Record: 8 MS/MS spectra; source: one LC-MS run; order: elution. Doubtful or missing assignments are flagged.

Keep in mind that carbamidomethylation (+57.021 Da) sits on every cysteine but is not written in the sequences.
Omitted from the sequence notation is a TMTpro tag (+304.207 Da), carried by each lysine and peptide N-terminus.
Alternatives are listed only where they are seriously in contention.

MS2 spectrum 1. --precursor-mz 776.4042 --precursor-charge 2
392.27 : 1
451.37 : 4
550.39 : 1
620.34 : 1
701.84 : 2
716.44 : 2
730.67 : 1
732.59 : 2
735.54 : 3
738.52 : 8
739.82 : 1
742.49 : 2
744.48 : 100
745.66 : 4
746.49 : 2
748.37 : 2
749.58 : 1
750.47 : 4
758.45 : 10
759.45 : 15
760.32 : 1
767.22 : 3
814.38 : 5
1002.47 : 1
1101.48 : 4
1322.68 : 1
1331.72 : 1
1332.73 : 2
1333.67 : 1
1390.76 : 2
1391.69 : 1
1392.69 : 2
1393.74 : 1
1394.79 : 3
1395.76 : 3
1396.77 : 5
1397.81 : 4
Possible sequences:
#1 SCM[Oxidation]DSTVK (prob. 90%)
Chemical formula: C51[13C]14H112N12[15N]4O22S2
Matched peaks:
392.27 : 1 "unassigned"
451.37 : 4 "y1+"
550.39 : 1 "unassigned"
620.34 : 1 "unassigned"
701.84 : 2 "unassigned"
716.44 : 2 "unassigned"
730.67 : 1 "unassigned"
732.59 : 2 "unassigned"
735.54 : 3 "unassigned"
738.52 : 8 "y4+"
739.82 : 1 "unassigned"
742.49 : 2 "unassigned"
744.48 : 100 "unassigned"
745.66 : 4 "unassigned"
746.49 : 2 "unassigned"
748.37 : 2 "unassigned"
749.58 : 1 "unassigned"
750.47 : 4 "unassigned"
758.45 : 10 "unassigned"
759.45 : 15 "unassigned"
760.32 : 1 "unassigned"
767.22 : 3 "unassigned"
814.38 : 5 "b4+"
1002.47 : 1 "b6+"
1101.48 : 4 "b7+"
1322.68 : 1 "unassigned"
1331.72 : 1 "unassigned"
1332.73 : 2 "unassigned"
1333.67 : 1 "unassigned"
1390.76 : 2 "unassigned"
1391.69 : 1 "unassigned"
1392.69 : 2 "unassigned"
1393.74 : 1 "unassigned"
1394.79 : 3 "unassigned"
1395.76 : 3 "unassigned"
1396.77 : 5 "unassigned"
1397.81 : 4 "unassigned"

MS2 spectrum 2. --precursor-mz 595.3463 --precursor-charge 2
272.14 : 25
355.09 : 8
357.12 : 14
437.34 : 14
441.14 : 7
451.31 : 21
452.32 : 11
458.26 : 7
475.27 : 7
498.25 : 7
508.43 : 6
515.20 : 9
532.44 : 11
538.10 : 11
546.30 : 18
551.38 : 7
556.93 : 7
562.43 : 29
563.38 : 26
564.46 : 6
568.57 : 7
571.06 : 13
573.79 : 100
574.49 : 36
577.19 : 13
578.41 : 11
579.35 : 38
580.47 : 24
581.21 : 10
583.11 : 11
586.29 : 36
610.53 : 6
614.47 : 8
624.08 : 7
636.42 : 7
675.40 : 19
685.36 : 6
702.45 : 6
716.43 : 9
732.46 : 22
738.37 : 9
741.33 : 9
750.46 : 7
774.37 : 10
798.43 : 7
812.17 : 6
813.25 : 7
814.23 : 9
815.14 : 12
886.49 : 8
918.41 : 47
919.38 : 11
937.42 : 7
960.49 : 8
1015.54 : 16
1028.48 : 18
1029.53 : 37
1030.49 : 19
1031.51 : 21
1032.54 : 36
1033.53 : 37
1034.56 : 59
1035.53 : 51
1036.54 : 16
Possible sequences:
#1 SLGLGPGER (prob. 90%)
Chemical formula: C45[13C]7H89N13[15N]2O16
Matched peaks:
272.14 : 25 "unassigned"
355.09 : 8 "unassigned"
357.12 : 14 "unassigned"
437.34 : 14 "unassigned"
441.14 : 7 "y4-NH3+"
451.31 : 21 "unassigned"
452.32 : 11 "unassigned"
458.26 : 7 "y4+"
475.27 : 7 "unassigned"
498.25 : 7 "y5-NH3+"
508.43 : 6 "unassigned"
515.20 : 9 "y5+"
532.44 : 11 "unassigned"
538.10 : 11 "unassigned"
546.30 : 18 "unassigned"
551.38 : 7 "unassigned"
556.93 : 7 "unassigned"
562.43 : 29 "b3+"
563.38 : 26 "unassigned"
564.46 : 6 "unassigned"
568.57 : 7 "unassigned"
571.06 : 13 "unassigned"
573.79 : 100 "unassigned"
574.49 : 36 "unassigned"
577.19 : 13 "unassigned"
578.41 : 11 "unassigned"
579.35 : 38 "unassigned"
580.47 : 24 "unassigned"
581.21 : 10 "unassigned"
583.11 : 11 "unassigned"
586.29 : 36 "prec-H2O++"
610.53 : 6 "unassigned"
614.47 : 8 "unassigned"
624.08 : 7 "unassigned"
636.42 : 7 "unassigned"
675.40 : 19 "b4+"
685.36 : 6 "y7+"
702.45 : 6 "unassigned"
716.43 : 9 "unassigned"
732.46 : 22 "b5+"
738.37 : 9 "unassigned"
741.33 : 9 "unassigned"
750.46 : 7 "unassigned"
774.37 : 10 "unassigned"
798.43 : 7 "y8+"
812.17 : 6 "unassigned"
813.25 : 7 "unassigned"
814.23 : 9 "unassigned"
815.14 : 12 "unassigned"
886.49 : 8 "b7+"
918.41 : 47 "unassigned"
919.38 : 11 "unassigned"
937.42 : 7 "unassigned"
960.49 : 8 "unassigned"
1015.54 : 16 "b8+"
1028.48 : 18 "unassigned"
1029.53 : 37 "unassigned"
1030.49 : 19 "unassigned"
1031.51 : 21 "unassigned"
1032.54 : 36 "unassigned"
1033.53 : 37 "unassigned"
1034.56 : 59 "unassigned"
1035.53 : 51 "unassigned"
1036.54 : 16 "unassigned"

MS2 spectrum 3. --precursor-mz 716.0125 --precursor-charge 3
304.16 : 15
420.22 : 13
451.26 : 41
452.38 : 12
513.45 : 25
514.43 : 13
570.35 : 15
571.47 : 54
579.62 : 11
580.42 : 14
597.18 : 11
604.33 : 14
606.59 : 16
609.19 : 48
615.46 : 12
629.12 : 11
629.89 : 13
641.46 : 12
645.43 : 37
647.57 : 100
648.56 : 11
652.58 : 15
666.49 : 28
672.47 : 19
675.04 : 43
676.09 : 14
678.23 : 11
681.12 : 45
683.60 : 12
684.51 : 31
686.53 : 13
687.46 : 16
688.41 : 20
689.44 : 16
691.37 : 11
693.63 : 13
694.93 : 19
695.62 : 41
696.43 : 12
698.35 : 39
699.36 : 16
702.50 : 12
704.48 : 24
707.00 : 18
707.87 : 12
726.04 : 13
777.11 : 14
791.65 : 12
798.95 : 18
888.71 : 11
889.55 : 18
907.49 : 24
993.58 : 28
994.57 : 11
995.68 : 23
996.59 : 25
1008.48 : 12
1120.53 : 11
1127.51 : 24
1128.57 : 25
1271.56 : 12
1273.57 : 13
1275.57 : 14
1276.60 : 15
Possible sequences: no reliable match

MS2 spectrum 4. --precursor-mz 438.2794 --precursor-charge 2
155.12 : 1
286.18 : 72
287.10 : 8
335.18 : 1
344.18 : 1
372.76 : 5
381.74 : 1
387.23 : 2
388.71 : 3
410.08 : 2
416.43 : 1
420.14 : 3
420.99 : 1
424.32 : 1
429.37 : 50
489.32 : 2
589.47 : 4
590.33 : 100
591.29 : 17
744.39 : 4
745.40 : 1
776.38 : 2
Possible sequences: no reliable match

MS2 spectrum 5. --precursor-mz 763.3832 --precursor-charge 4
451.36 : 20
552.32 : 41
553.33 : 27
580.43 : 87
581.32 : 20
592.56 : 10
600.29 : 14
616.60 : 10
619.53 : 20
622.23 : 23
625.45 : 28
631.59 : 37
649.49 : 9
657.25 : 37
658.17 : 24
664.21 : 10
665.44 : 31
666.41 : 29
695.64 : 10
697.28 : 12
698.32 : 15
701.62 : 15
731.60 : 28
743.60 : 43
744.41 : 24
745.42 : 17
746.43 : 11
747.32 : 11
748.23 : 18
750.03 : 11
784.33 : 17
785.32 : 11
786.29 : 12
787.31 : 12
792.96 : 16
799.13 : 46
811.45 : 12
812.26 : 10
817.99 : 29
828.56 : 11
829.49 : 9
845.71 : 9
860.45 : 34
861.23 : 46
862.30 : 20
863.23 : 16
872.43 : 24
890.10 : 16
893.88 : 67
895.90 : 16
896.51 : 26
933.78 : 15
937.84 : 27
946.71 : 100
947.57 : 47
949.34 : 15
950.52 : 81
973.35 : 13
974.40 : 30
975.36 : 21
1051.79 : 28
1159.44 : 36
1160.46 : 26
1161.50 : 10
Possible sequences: unidentified

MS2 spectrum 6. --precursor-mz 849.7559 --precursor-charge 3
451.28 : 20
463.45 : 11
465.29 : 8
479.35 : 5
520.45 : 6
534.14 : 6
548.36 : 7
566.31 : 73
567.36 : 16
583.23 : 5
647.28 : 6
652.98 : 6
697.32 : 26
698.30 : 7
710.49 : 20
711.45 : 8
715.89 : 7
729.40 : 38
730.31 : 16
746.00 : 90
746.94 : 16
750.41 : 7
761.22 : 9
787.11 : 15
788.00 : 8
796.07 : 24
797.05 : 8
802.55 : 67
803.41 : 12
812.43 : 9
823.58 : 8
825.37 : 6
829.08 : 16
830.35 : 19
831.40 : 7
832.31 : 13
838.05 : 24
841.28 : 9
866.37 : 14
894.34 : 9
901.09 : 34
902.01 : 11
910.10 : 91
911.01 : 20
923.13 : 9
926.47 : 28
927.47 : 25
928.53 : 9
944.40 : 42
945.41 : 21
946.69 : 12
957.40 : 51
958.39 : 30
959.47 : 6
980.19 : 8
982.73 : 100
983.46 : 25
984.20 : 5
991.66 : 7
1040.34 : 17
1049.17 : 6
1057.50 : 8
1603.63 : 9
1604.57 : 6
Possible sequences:
#1 DYNPYPYSDAINTYDK (prob. 99%)
Chemical formula: C104[13C]14H169N21[15N]4O37
Matched peaks:
451.28 : 20 "y1+"
463.45 : 11 "unassigned"
465.29 : 8 "unassigned"
479.35 : 5 "b5++"
520.45 : 6 "unassigned"
534.14 : 6 "unassigned"
548.36 : 7 "y2-H2O+"
566.31 : 73 "y2+"
567.36 : 16 "y2+ iso1"
583.23 : 5 "b2+"
647.28 : 6 "unassigned"
652.98 : 6 "b8++"
697.32 : 26 "b3+"
698.30 : 7 "b3+ iso1"
710.49 : 20 "b9++"
711.45 : 8 "unassigned"
715.89 : 7 "unassigned"
729.40 : 38 "y3+"
730.31 : 16 "y3+ iso1"
746.00 : 90 "b10++"
746.94 : 16 "unassigned"
750.41 : 7 "unassigned"
761.22 : 9 "unassigned"
787.11 : 15 "y11-H2O++"
788.00 : 8 "unassigned"
796.07 : 24 "y11++"
797.05 : 8 "unassigned"
802.55 : 67 "b11++"
803.41 : 12 "unassigned"
812.43 : 9 "y4-H2O+"
823.58 : 8 "unassigned"
825.37 : 6 "unassigned"
829.08 : 16 "unassigned"
830.35 : 19 "y4+"
831.40 : 7 "y4+ iso1"
832.31 : 13 "unassigned"
838.05 : 24 "unassigned"
841.28 : 9 "unassigned"
866.37 : 14 "unassigned"
894.34 : 9 "unassigned"
901.09 : 34 "b13-H2O++"
902.01 : 11 "unassigned"
910.10 : 91 "b13++"
911.01 : 20 "unassigned"
923.13 : 9 "unassigned"
926.47 : 28 "unassigned"
927.47 : 25 "unassigned"
928.53 : 9 "unassigned"
944.40 : 42 "y5+"
945.41 : 21 "y5+ iso1"
946.69 : 12 "unassigned"
957.40 : 51 "b5+"
958.39 : 30 "b5+ iso1"
959.47 : 6 "unassigned"
980.19 : 8 "unassigned"
982.73 : 100 "unassigned"
983.46 : 25 "y14++"
984.20 : 5 "unassigned"
991.66 : 7 "b14++"
1040.34 : 17 "unassigned"
1049.17 : 6 "b15++"
1057.50 : 8 "y6+"
1603.63 : 9 "b11+"
1604.57 : 6 "b11+ iso1"

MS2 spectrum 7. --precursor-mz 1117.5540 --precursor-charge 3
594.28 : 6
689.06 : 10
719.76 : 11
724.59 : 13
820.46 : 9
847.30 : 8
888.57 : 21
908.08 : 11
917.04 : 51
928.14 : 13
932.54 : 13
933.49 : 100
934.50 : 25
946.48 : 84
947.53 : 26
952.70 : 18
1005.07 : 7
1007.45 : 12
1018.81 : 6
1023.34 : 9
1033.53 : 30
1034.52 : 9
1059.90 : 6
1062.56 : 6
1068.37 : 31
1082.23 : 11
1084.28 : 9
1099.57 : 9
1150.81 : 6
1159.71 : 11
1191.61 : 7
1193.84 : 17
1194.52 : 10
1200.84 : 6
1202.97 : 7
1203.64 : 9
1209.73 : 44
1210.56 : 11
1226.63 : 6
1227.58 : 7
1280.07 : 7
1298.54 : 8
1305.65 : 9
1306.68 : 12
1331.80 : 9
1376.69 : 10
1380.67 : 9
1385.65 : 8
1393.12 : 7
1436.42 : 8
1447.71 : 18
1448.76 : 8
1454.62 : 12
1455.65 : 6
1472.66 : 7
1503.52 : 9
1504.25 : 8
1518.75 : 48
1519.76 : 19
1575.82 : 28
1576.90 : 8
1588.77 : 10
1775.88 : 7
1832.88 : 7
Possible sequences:
#1 SDSPEIPFQAAAGPSDGLDASSPGNSFVGLR (prob. 90%)
Chemical formula: C139[13C]7H225N37[15N]2O51
Matched peaks:
594.28 : 6 "b3+"
689.06 : 10 "b10++"
719.76 : 11 "unassigned"
724.59 : 13 "b11++"
820.46 : 9 "b5+"
847.30 : 8 "unassigned"
888.57 : 21 "y18++"
908.08 : 11 "y19-H2O++"
917.04 : 51 "y19++"
928.14 : 13 "unassigned"
932.54 : 13 "unassigned"
933.49 : 100 "b6+"
934.50 : 25 "b6+ iso1"
946.48 : 84 "y9+"
947.53 : 26 "y9+ iso1"
952.70 : 18 "y20++"
1005.07 : 7 "unassigned"
1007.45 : 12 "unassigned"
1018.81 : 6 "unassigned"
1023.34 : 9 "b18++ or y22++"
1033.53 : 30 "y10+"
1034.52 : 9 "y10+ iso1"
1059.90 : 6 "unassigned"
1062.56 : 6 "unassigned"
1068.37 : 31 "unassigned"
1082.23 : 11 "unassigned"
1084.28 : 9 "unassigned"
1099.57 : 9 "unassigned"
1150.81 : 6 "unassigned"
1159.71 : 11 "b21++"
1191.61 : 7 "y12+"
1193.84 : 17 "unassigned"
1194.52 : 10 "unassigned"
1200.84 : 6 "unassigned"
1202.97 : 7 "b22++"
1203.64 : 9 "unassigned"
1209.73 : 44 "y25++"
1210.56 : 11 "unassigned"
1226.63 : 6 "unassigned"
1227.58 : 7 "unassigned"
1280.07 : 7 "b24++"
1298.54 : 8 "unassigned"
1305.65 : 9 "b9+"
1306.68 : 12 "y13+"
1331.80 : 9 "unassigned"
1376.69 : 10 "b10+"
1380.67 : 9 "b26++"
1385.65 : 8 "unassigned"
1393.12 : 7 "unassigned"
1436.42 : 8 "unassigned"
1447.71 : 18 "b11+"
1448.76 : 8 "b11+ iso1"
1454.62 : 12 "b27++"
1455.65 : 6 "unassigned"
1472.66 : 7 "unassigned"
1503.52 : 9 "unassigned"
1504.25 : 8 "unassigned"
1518.75 : 48 "b12+"
1519.76 : 19 "b12+ iso1"
1575.82 : 28 "b13+"
1576.90 : 8 "b13+ iso1"
1588.77 : 10 "b30++"
1775.88 : 7 "y18+"
1832.88 : 7 "y19+"

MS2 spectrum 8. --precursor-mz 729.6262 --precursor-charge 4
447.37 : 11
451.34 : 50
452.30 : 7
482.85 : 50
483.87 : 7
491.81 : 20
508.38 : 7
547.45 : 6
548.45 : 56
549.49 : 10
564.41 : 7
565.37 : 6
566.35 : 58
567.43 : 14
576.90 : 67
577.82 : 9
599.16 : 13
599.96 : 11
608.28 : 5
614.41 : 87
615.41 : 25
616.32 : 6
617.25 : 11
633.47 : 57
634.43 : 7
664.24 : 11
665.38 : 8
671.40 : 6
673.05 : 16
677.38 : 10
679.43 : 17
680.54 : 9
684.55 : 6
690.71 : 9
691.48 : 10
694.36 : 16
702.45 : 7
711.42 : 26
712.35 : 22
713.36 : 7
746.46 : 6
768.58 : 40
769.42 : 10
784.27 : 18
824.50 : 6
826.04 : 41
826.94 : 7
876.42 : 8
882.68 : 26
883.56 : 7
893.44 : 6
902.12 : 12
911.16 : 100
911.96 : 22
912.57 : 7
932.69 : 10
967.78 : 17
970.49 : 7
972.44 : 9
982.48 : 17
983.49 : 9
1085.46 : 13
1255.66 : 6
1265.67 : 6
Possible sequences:
#1 EDQFSALGLDPCLLEDELDK (prob. 99%)
Chemical formula: C115[13C]14H205N25[15N]4O44S
Matched peaks:
447.37 : 11 "unassigned"
451.34 : 50 "y1+"
452.30 : 7 "y1+ iso1"
482.85 : 50 "unassigned"
483.87 : 7 "unassigned"
491.81 : 20 "unassigned"
508.38 : 7 "unassigned"
547.45 : 6 "unassigned"
548.45 : 56 "b7++"
549.49 : 10 "unassigned"
564.41 : 7 "unassigned"
565.37 : 6 "unassigned"
566.35 : 58 "y2+"
567.43 : 14 "y2+ iso1"
576.90 : 67 "b8++"
577.82 : 9 "unassigned"
599.16 : 13 "unassigned"
599.96 : 11 "unassigned"
608.28 : 5 "unassigned"
614.41 : 87 "unassigned"
615.41 : 25 "unassigned"
616.32 : 6 "unassigned"
617.25 : 11 "unassigned"
633.47 : 57 "b9++"
634.43 : 7 "unassigned"
664.24 : 11 "unassigned"
665.38 : 8 "unassigned"
671.40 : 6 "unassigned"
673.05 : 16 "unassigned"
677.38 : 10 "b3+"
679.43 : 17 "y3+"
680.54 : 9 "y3+ iso1"
684.55 : 6 "unassigned"
690.71 : 9 "b10++"
691.48 : 10 "unassigned"
694.36 : 16 "unassigned"
702.45 : 7 "unassigned"
711.42 : 26 "unassigned"
712.35 : 22 "unassigned"
713.36 : 7 "unassigned"
746.46 : 6 "unassigned"
768.58 : 40 "y10++"
769.42 : 10 "unassigned"
784.27 : 18 "unassigned"
824.50 : 6 "b4+"
826.04 : 41 "y11++"
826.94 : 7 "unassigned"
876.42 : 8 "unassigned"
882.68 : 26 "y12++"
883.56 : 7 "unassigned"
893.44 : 6 "b5-H2O+"
902.12 : 12 "y13-H2O++"
911.16 : 100 "y13++"
911.96 : 22 "unassigned"
912.57 : 7 "unassigned"
932.69 : 10 "b14++"
967.78 : 17 "y14++"
970.49 : 7 "unassigned"
972.44 : 9 "unassigned"
982.48 : 17 "b6+"
983.49 : 9 "b6+ iso1"
1085.46 : 13 "unassigned"
1255.66 : 6 "unassigned"
1265.67 : 6 "b9+"

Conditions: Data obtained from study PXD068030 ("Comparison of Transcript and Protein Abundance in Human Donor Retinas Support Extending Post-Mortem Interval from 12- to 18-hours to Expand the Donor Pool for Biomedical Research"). The sample originates from Homo sapiens. Sample conditions: material: retina (macular punch inferior to fovea); mixed in multiplex: post-mortem interval 12 h and 18 h, 7 donors; fraction: high pH fraction 22% acetonitrile. enzyme=trypsin. Peptides were fragmented with CID and the spectra were recorded on Orbitrap Eclipse. Fragments were measured at unit resolution, so match them within 0.5 m/z.